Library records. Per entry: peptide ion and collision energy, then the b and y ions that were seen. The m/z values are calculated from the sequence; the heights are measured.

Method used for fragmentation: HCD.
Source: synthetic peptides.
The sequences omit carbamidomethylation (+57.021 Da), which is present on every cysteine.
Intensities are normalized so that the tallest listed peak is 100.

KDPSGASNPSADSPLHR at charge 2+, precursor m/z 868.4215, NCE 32
175.119=14 = y1|244.129=9 = b2|312.178=4 = y2|490.251=3 = y9 2+|522.315=12 = y4|556.273=8 = b6|
609.347=56 = y5|643.305=6 = b7|654.818=3 = y13 2+|698.334=5 = y14 2+|724.374=8 = y6|746.861=100 = y15 2+|
757.348=16 = b8|795.411=7 = y7|804.374=11 = y16 2+|882.443=7 = y8|979.496=97 = y9|1093.538=14 = y10|
1127.496=13 = b12|1180.571=32 = y11|1251.608=9 = y12|1308.629=13 = y13|1395.661=9 = y14|1492.714=19 = y15|
1561.724=3 = b16

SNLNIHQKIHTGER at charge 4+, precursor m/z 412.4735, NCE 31
175.119=28 = y1|202.082=48 = b2|300.148=39 = y5 2+|315.166=4 = b3|356.690=8 = y6 2+|361.183=36 = y3|
369.200=61 = y9 3+|406.895=35 = y10 3+|420.738=12 = y7 2+|444.909=33 = y11 3+|462.231=91 = y4|482.604=54 = y12 3+|
484.767=21 = y8 2+|520.618=12 = y13 3+|542.293=5 = b5|553.297=100 = y9 2+|599.290=81 = y5|609.839=29 = y10 2+|
666.860=35 = y11 2+|712.374=29 = y6|840.469=29 = y7|968.527=24 = y8|1105.586=4 = y9

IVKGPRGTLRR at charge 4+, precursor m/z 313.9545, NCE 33
166.114=1 = y2 2+|175.119=100 = y1|213.160=2 = b2|222.656=2 = y3 2+|273.180=1 = y4 2+|285.847=2 = y7 3+|
301.690=5 = y5 2+|304.854=12 = y8 3+|331.220=1 = y2|347.553=50 = y9 3+|380.576=22 = y10 3+|405.253=1 = b8 2+|
428.267=8 = y7 2+|456.778=58 = y8 2+|520.825=38 = y9 2+|602.373=5 = y5|809.499=1 = b8

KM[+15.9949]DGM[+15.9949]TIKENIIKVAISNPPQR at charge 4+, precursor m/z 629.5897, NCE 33
175.119=100 = y1|249.145=33 = y4 2+|276.138=3 = b2|303.178=7 = y2|391.165=6 = b3|400.230=24 = y3|
497.283=98 = y4|533.749=5 = b9 2+|545.293=51 = b14 3+|568.972=7 = b15 3+|590.770=13 = b10 2+|611.326=38 = y5|
647.312=22 = b11 2+|696.269=4 = b6|698.358=72 = y6|703.855=16 = b12 2+|767.902=7 = b13 2+|809.353=9 = b7|
811.442=31 = y7|853.999=5 = y15 2+|882.479=37 = y8|981.548=14 = y9|1109.643=10 = y10

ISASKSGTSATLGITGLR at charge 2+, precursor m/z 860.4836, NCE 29
175.119=16 = y1|201.123=9 = b2|272.160=4 = b3|345.224=3 = y3|359.193=15 = b4|446.272=11 = y4|
487.287=14 = b5|574.320=23 = b6|616.378=22 = y6|631.341=7 = b7|681.391=24 = y14 2+|724.907=27 = y15 2+|
729.462=11 = y7|732.389=9 = b8|760.426=22 = y16 2+|803.942=30 = y17 2+|819.421=9 = b9|830.509=15 = y8|
901.547=17 = y9|988.579=27 = y10|1089.626=16 = y11|1104.589=4 = b12|1146.648=58 = y12|1161.611=3 = b13|
1233.680=100 = y13|1274.695=4 = b14|1361.775=10 = y14|1375.743=3 = b15|1448.807=6 = y15

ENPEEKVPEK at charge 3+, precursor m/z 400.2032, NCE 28
147.113=8 = y1|187.108=4 = y3 2+|244.093=4 = b2|276.155=3 = y2|300.689=2 = y5 2+|365.211=2 = y6 2+|
373.208=38 = y3|429.732=3 = y7 2+|472.277=5 = y4|478.258=100 = y8 2+|535.280=3 = y9 2+|600.372=2 = y5|
729.414=8 = y6|858.457=6 = y7

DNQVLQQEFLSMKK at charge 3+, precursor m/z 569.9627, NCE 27
147.113=7 = y1|230.077=20 = b2|247.144=1 = y4 2+|275.208=4 = y2|358.136=20 = b3|377.220=3 = y6 2+|
406.248=2 = y3|441.741=1 = y7 2+|457.204=9 = b4|493.280=14 = y4|505.771=5 = y8 2+|569.800=47 = y9 2+|
570.288=55 = b5|606.364=10 = y5|626.342=100 = y10 2+|675.876=55 = y11 2+|698.347=2 = b6|739.905=32 = y12 2+|
753.433=14 = y6|882.475=10 = y7|955.448=2 = b8|1010.534=16 = y8|1138.593=5 = y9|1251.677=3 = y10

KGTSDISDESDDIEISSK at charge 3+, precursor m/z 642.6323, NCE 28
147.113=8 = y1|186.124=1 = b2|234.145=18 = y2|287.171=1 = b3|301.661=2 = b6 2+|321.177=62 = y3|
338.697=5 = y6 2+|345.177=4 = b7 2+|374.203=2 = b4|402.690=2 = b8 2+|434.261=41 = y4|453.724=2 = y8 2+|
467.212=8 = b9 2+|489.230=39 = b5|497.240=4 = y9 2+|510.728=8 = b10 2+|563.304=100 = y5|568.241=1 = b11 2+|
602.314=69 = b6|619.275=1 = y11 2+|625.755=11 = b12 2+|676.388=45 = y6|682.297=2 = b13 2+|689.346=38 = b7|
746.818=2 = b14 2+|791.415=59 = y7|804.373=77 = b8|906.441=64 = y8|933.416=59 = b9|993.474=60 = y9|
1020.448=13 = b10|1122.516=7 = y10|1135.475=7 = b11|1237.543=6 = y11|1250.502=37 = b12|1492.629=5 = b14

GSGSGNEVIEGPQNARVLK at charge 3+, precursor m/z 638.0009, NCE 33
145.061=46 = b2|147.113=57 = y1|202.082=7 = b3|260.197=16 = y2|463.283=19 = y8 2+|491.793=80 = y9 2+|
556.315=57 = y10 2+|586.404=10 = y5|612.857=100 = y11 2+|662.391=64 = y12 2+|700.446=12 = y6|726.912=34 = y13 2+|
783.934=27 = y14 2+|812.444=50 = y15 2+|855.960=19 = y16 2+|884.471=46 = y17 2+|925.558=27 = y8|982.579=76 = y9|
1111.622=50 = y10|1224.706=22 = y11

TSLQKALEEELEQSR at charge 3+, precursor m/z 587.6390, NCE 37
175.119=17 = y1|189.087=30 = b2|262.151=19 = y2|302.171=2 = b3|316.672=3 = y5 2+|390.210=54 = y3|
430.230=9 = b4|500.769=1 = b9 2+|519.252=100 = y4|558.325=4 = b5|629.362=18 = b6|632.336=80 = y5|
666.344=14 = y11 2+|730.373=1 = y12 2+|742.446=9 = b7|761.379=49 = y6|786.915=1 = y13 2+|830.431=3 = y14 2+|
871.488=8 = b8|890.421=44 = y7|1000.531=5 = b9|1019.464=33 = y8|1129.573=4 = b10|1132.548=24 = y9|
1203.585=32 = y10|1331.680=10 = y11

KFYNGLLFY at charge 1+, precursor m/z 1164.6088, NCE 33
276.171=13 = b2|329.150=12 = y2|439.234=32 = b3|553.277=17 = b4|610.298=22 = b5|723.382=83 = b6|
836.466=100 = b7|983.535=59 = b8

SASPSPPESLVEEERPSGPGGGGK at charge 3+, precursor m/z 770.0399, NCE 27
131.081=7 = y3 2+|147.113=3 = y1|159.076=18 = b2|246.108=16 = b3|343.161=2 = b4|430.193=7 = b5|
499.754=5 = y11 2+|628.797=2 = y13 2+|678.331=3 = y14 2+|713.358=4 = y9|734.873=2 = y15 2+|778.389=4 = y16 2+|
842.910=3 = y17 2+|891.437=33 = y18 2+|939.963=100 = y19 2+|983.479=29 = y20 2+|995.971=2 = b20 2+|1032.006=54 = y21 2+|
1075.522=13 = y22 2+|1256.587=2 = y13

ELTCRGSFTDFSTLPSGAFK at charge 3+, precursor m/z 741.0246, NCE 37
147.113=18 = y1|183.113=3 = y3 2+|243.134=6 = b2|294.181=18 = y2|303.666=8 = y6 2+|365.218=5 = y3|
422.240=14 = y4|509.272=15 = y5|606.325=100 = y6|657.793=3 = b11 2+|719.409=16 = y7|804.367=5 = b7|
820.456=12 = y8|907.488=18 = y9|951.435=8 = b8|964.446=3 = b18 2+|1052.483=6 = b9|1054.557=8 = y10|
1167.510=37 = b10